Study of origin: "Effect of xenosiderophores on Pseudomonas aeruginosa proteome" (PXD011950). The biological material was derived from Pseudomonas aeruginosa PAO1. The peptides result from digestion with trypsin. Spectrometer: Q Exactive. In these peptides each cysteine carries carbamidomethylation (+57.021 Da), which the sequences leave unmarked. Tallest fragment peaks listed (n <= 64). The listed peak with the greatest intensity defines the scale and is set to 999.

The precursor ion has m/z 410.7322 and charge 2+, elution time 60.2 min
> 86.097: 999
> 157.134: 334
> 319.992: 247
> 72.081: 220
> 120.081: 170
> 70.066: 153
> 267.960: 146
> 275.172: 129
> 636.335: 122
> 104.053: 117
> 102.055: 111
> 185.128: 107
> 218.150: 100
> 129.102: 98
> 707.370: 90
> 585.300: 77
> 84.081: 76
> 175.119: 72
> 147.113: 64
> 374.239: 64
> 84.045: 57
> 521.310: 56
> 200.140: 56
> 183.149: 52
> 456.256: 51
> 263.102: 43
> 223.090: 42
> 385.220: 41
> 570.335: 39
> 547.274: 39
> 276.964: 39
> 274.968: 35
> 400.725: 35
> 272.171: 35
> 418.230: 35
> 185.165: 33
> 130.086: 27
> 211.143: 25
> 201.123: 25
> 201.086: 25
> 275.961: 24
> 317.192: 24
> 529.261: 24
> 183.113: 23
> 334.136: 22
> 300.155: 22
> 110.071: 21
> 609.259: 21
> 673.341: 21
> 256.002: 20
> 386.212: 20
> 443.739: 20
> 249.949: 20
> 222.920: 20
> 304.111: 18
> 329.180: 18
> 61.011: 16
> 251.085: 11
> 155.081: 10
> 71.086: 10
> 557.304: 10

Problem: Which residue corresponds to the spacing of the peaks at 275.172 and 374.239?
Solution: A difference of 99.067 is observed; it matches valine (V), residue mass 99.068.

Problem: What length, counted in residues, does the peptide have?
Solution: Length: 8 residues.

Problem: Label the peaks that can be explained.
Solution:
y1: 147.11
y2: 218.15
y3: 275.17
y4: 374.24
y5: 521.31
y6: 636.34
y7: 707.37
b2: 185.13
b3: 300.16
y1-H2O: 129.10
y1-NH3: 130.09
y2-H2O: 200.14
y2-NH3: 201.12
b6-H2O: 585.30
a2: 157.13
internal-DF: 263.10
Imm-V: 72.08
Imm-K-NH3: 84.08
Imm-L/I: 86.10
Imm-F: 120.08

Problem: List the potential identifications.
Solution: LADFVGAK 99%

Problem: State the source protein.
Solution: UDP-2-acetamido-2-deoxy-3-oxo-D-glucuronate aminotransferase (wbpE, Q9HZ76), residues 44 to 51.

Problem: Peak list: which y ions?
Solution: y1, y2, y3, y4, y5, y6 and y7.